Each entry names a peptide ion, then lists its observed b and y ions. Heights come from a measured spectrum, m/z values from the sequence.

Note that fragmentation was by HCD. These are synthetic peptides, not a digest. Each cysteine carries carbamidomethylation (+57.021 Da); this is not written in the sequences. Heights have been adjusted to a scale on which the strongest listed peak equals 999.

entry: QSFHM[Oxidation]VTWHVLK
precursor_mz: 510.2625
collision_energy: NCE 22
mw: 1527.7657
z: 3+
x: [147.113, 216.098, 248.666, 260.197, 324.134, 341.705, 359.265, 373.668, 392.229, 424.192, 441.763, 496.324, 515.281, 583.811, 585.761, 657.345, 682.404, 691.837, 700.861, 783.451, 882.520]
h: [569, 239, 74, 231, 102, 115, 251, 123, 69, 140, 83, 396, 410, 288, 278, 760, 699, 367, 999, 696, 126]
ann: ["y1", "b2", "y4^2", "y2", "b5^2", "y5^2", "y3", "b6^2", "y6^2", "b7^2", "y7^2", "y4", "y8^2", "y9^2", "b9^2", "y10^2", "y5", "b11^2", "y11^2", "y6", "y7"]

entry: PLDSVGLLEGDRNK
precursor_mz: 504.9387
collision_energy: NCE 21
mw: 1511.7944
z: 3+
x: [147.113, 209.132, 211.144, 295.156, 326.171, 359.678, 413.203, 416.220, 417.257, 472.762, 501.272, 512.271, 532.284, 550.807, 569.293, 589.305, 594.323, 626.830, 651.836, 682.377, 683.852, 708.378, 718.348, 795.461, 831.432, 924.504, 1001.537, 1096.552]
h: [10, 57, 149, 35, 64, 38, 16, 59, 17, 10, 94, 12, 10, 40, 41, 103, 120, 7, 999, 99, 12, 391, 110, 21, 33, 4, 4, 13]
ann: ["y1", "y3^2", "b2", "y5^2", "b3", "y6^2", "b4", "y7^2", "y3", "y8^2", "y9^2", "b5", "y4", "y10^2", "b6", "y5", "y11^2", "b12^2", "y12^2", "b7", "b13^2", "y13^2", "y6", "b8", "y7", "b9", "y9", "b11"]

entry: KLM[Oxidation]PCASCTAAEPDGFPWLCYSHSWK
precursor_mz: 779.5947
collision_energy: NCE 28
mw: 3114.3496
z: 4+
x: [147.113, 359.175, 402.691, 420.224, 533.230, 568.748, 593.936, 604.267, 644.315, 646.305, 668.788, 682.316, 717.342, 755.850, 784.361, 804.374, 807.378, 841.875, 890.401, 954.922, 967.409, 990.441, 1025.959, 1065.453, 1080.493, 1136.490, 1363.625]
h: [90, 62, 88, 51, 97, 120, 315, 129, 46, 41, 68, 323, 151, 69, 134, 185, 101, 85, 999, 109, 165, 214, 89, 68, 94, 81, 345]
ann: ["y1", "b6^2", "b7^2", "y3", "b9^2", "b10^2", "y14^3", "b11^2", "y5", "b5", "b12^2", "y10^2", "b6", "y11^2", "y12^2", "b7", "y6", "y13^2", "y14^2", "y15^2", "y7", "y16^2", "y17^2", "b9", "y8", "b10", "y10"]

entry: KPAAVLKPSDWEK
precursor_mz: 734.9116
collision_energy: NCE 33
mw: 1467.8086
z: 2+
x: [147.113, 226.155, 276.155, 297.192, 368.229, 462.235, 467.298, 504.298, 577.262, 580.382, 586.819, 597.338, 622.338, 661.859, 664.294, 670.864, 708.477, 761.346, 889.441, 892.561, 1002.525, 1007.588, 1101.594, 1172.631, 1193.668, 1243.668, 1322.710, 1340.721]
h: [198, 212, 127, 121, 150, 257, 283, 25, 62, 286, 75, 25, 74, 115, 44, 520, 161, 999, 294, 13, 300, 81, 146, 122, 37, 177, 50, 190]
ann: ["y1", "b2", "y2", "b3", "b4", "y3", "b5", "b10^2", "y4", "b6", "y10^2", "b11^2", "y11^2", "b12^2", "y5", "y12^2", "b7", "y6", "y7", "b9", "y8", "b10", "y9", "y10", "b11", "y11", "b12", "y12"]

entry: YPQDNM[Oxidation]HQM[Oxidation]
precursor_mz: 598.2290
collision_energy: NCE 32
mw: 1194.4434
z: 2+
x: [166.053, 261.123, 294.112, 431.171, 451.677, 468.171, 504.209, 515.706, 516.697, 692.249, 807.276, 902.346, 935.335, 1032.387]
h: [159, 172, 105, 115, 82, 40, 67, 95, 999, 102, 198, 67, 96, 117]
ann: ["y1", "b2", "y2", "y3", "b7^2", "y7^2", "b4", "b8^2", "y8^2", "y5", "y6", "b7", "y7", "y8"]

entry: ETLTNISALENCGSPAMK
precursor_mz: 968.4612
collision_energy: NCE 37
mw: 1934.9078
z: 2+
x: [147.113, 231.098, 278.153, 344.182, 349.190, 445.229, 446.243, 533.275, 590.297, 750.327, 864.370, 993.413, 1106.497, 1177.534, 1264.566]
h: [132, 214, 302, 82, 98, 77, 999, 171, 242, 194, 149, 168, 102, 121, 297]
ann: ["y1", "b2", "y2", "b3", "y3", "b4", "y4", "y5", "y6", "y7", "y8", "y9", "y10", "y11", "y12"]

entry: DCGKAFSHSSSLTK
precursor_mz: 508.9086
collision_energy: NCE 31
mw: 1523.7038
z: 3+
x: [147.113, 248.160, 276.065, 380.203, 423.719, 452.193, 532.772, 535.309, 622.341, 625.330, 639.283, 759.400, 766.319]
h: [828, 233, 381, 210, 107, 158, 424, 207, 650, 999, 118, 105, 170]
ann: ["y1", "y2", "b2", "y7^2", "y8^2", "b8^2", "y10^2", "y5", "y6", "y12^2", "b12^2", "y7", "b7"]

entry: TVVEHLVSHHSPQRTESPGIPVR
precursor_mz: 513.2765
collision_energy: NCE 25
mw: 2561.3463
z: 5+
x: [175.119, 186.124, 201.123, 242.666, 274.187, 283.650, 300.192, 319.703, 340.192, 371.240, 380.537, 409.547, 446.249, 475.260, 484.324, 501.772, 520.946, 541.346, 556.315, 566.293, 566.633, 570.301, 570.301, 595.643, 613.315, 613.817, 628.666, 638.398, 642.326, 666.361, 668.870, 679.377, 693.684, 712.047, 712.386, 731.378, 755.061, 780.916, 1040.022]
h: [44, 380, 280, 5, 49, 6, 9, 21, 7, 863, 10, 26, 23, 12, 11, 15, 110, 17, 14, 18, 11, 28, 28, 51, 14, 45, 76, 13, 74, 82, 208, 15, 999, 72, 168, 71, 19, 15, 44]
ann: ["y1", "y3^2", "b2", "y4^2", "y2", "b5^2", "b3", "y6^2", "b6^2", "y3", "b10^3", "b11^3", "y12^3", "y13^3", "y4", "b9^2", "y14^3", "y5", "y10^2", "b5", "y15^3", "b15^3", "b10^2", "y16^3", "b16^3", "b11^2", "y17^3", "y6", "b17^3", "y18^3", "y12^2", "b6", "b19^3", "y19^3", "y13^2", "b20^3", "y20^3", "y14^2", "b19^2"]

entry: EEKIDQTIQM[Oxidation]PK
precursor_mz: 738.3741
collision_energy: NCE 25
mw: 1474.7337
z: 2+
x: [147.113, 244.166, 259.092, 387.187, 391.201, 500.271, 519.260, 609.332, 615.298, 632.344, 673.853, 733.391, 743.357, 844.405, 861.450, 957.489, 976.477, 1085.547, 1089.561, 1217.656, 1232.583]
h: [39, 425, 55, 205, 215, 435, 256, 823, 270, 184, 442, 366, 84, 85, 388, 74, 999, 74, 546, 57, 143]
ann: ["y1", "y2", "b2", "b3", "y3", "b4", "y4", "y10^2", "b5", "y5", "y11^2", "y6", "b6", "b7", "y7", "b8", "y8", "b9", "y9", "y10", "b10"]

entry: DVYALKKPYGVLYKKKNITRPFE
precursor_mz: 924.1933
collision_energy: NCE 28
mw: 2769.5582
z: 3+
x: [148.060, 215.103, 378.166, 392.182, 449.203, 548.283, 562.287, 566.827, 630.875, 649.330, 712.406, 762.414, 768.948, 818.477, 818.483, 819.966, 846.993, 876.457, 884.014, 928.525, 948.061, 977.051, 1004.552, 1041.099, 1061.625, 1105.146, 1132.647, 1161.688, 1190.199, 1197.207, 1234.683, 1260.742, 1278.739]
h: [20, 115, 354, 70, 578, 59, 164, 87, 75, 107, 92, 53, 44, 188, 188, 162, 41, 320, 261, 28, 215, 999, 299, 597, 67, 386, 202, 193, 54, 107, 32, 59, 47]
ann: ["y1", "b2", "b3", "y3", "b4", "y4", "b5", "y9^2", "y10^2", "y5", "y11^2", "y6", "y12^2", "b7", "y13^2", "b14^2", "y14^2", "y7", "b15^2", "y15^2", "b16^2", "y16^2", "y8", "y17^2", "b18^2", "y18^2", "y9", "y19^2", "b20^2", "y20^2", "b11", "y10", "y21^2"]

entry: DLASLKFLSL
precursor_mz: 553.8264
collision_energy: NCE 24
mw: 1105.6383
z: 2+
x: [132.102, 219.134, 229.118, 300.155, 332.218, 387.187, 404.252, 439.771, 444.763, 479.286, 488.279, 496.313, 500.271, 607.381, 628.366, 720.465, 775.435, 807.497, 878.535, 888.519, 975.551]
h: [304, 779, 999, 453, 33, 145, 9, 73, 22, 74, 67, 13, 63, 272, 27, 235, 99, 707, 994, 513, 256]
ann: ["y1", "y2", "b2", "b3", "y3", "b4", "y7^2", "y8^2", "b8^2", "y4", "b9^2", "y9^2", "b5", "y5", "b6", "y6", "b7", "y7", "y8", "b8", "b9"]